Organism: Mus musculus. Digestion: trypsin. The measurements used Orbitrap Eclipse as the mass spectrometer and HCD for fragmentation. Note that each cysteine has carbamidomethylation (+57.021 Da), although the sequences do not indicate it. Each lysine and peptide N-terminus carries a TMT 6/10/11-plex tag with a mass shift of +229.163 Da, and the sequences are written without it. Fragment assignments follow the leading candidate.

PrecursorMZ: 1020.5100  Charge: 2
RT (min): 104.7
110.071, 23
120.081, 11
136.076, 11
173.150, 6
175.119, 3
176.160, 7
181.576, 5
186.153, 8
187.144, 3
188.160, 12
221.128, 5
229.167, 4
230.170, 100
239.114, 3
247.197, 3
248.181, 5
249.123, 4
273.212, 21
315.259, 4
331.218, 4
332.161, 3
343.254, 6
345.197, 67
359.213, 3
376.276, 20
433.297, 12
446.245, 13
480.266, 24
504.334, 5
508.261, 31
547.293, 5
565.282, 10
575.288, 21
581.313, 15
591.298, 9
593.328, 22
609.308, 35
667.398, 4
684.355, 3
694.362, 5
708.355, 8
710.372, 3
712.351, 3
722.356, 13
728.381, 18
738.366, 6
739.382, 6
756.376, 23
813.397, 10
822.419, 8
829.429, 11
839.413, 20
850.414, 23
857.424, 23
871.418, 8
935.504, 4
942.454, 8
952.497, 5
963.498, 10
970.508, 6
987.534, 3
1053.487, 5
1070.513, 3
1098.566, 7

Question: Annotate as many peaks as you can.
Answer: {"y1": 376.276, "y2": 433.297, "y3": 593.328, "y4": 708.355, "y5": 871.418, "y6": 942.454, "y7": 1070.513, "b1": 345.197, "b2": 508.261, "b3": 609.308, "b4": 756.376, "b5": 857.424, "b6": 970.508, "b7": 1098.566, "y7-NH3": 1053.487, "b3-H2O": 591.298, "b4-H2O": 738.366, "b5-H2O": 839.413, "b6-H2O": 952.497, "a2": 480.266, "a3": 581.313, "a4": 728.381, "a5": 829.429, "int. TF-CO": 221.128, "int. TF": 249.123, "F immonium": 120.081, "Y immonium": 136.076, "intact tag": 230.170}

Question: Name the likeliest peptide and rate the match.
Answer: {"DYTFTIQAYDCGK": 0.99}